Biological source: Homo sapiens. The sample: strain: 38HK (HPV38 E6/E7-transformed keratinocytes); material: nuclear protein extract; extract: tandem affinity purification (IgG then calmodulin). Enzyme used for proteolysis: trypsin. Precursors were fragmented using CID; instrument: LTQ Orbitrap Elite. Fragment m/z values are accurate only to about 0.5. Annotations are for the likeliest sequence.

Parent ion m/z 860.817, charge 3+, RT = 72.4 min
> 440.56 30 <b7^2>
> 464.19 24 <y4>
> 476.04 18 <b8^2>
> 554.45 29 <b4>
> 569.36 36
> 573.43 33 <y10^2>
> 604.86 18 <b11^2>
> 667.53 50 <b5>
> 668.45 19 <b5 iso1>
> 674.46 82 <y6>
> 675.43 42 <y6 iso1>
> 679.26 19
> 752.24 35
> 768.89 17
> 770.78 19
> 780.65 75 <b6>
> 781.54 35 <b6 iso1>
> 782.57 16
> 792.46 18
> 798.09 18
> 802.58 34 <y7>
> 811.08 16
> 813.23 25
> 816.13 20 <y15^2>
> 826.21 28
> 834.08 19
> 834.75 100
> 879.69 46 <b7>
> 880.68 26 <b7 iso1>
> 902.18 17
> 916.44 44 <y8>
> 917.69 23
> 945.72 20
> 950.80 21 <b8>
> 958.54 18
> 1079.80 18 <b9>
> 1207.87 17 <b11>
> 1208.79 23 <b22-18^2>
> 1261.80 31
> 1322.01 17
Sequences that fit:
1) [+57.0215]-RLNIIIVAEGAIDTQNKPITSEK, medium
Measured neutral mass: 2579.429 Da